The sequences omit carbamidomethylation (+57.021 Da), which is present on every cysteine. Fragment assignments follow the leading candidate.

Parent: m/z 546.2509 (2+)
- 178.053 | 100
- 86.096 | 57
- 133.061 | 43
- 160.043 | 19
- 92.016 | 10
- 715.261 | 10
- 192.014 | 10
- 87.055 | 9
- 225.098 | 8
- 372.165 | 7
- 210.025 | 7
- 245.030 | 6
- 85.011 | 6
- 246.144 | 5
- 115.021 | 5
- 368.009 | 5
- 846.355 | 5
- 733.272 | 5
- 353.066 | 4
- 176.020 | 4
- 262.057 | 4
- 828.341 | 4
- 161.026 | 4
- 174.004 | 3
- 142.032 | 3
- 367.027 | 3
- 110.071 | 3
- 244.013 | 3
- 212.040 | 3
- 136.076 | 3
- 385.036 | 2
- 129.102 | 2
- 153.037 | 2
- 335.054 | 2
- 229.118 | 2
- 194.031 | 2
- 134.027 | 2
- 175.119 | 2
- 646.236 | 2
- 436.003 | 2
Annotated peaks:
ion	m/z
imm. L/I	86.10
imm. N	87.06
imm. H	110.07
y1	133.06
imm. Y	136.08
y2-NH3	229.12
y2	246.14
b3	372.17
b6	646.24
b7-H2O	715.26
b7	733.27
b8-H2O	828.34
b8	846.36
Rank 1: YHACGGSLLN
P(correct): 0.99
Modified residues: only the fixed ones
Formula: C46H70N14O15S
Monoisotopic mass: 1090.4866 Da
Error: +0.6 ppm
Bond coverage: 5 of 9
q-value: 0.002
Cleavage: one end was not made by the enzyme

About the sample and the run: The material is from Mus musculus. Experimental condition: strain: C57BL/6J; material: testis; time: 8 weeks of age; extract: calmodulin immunoprecipitation eluate. Cleavage enzyme: trypsin. Spectrometer: Q Exactive HF. Fragments with a clear isotope pattern were recalculated as singly charged ions.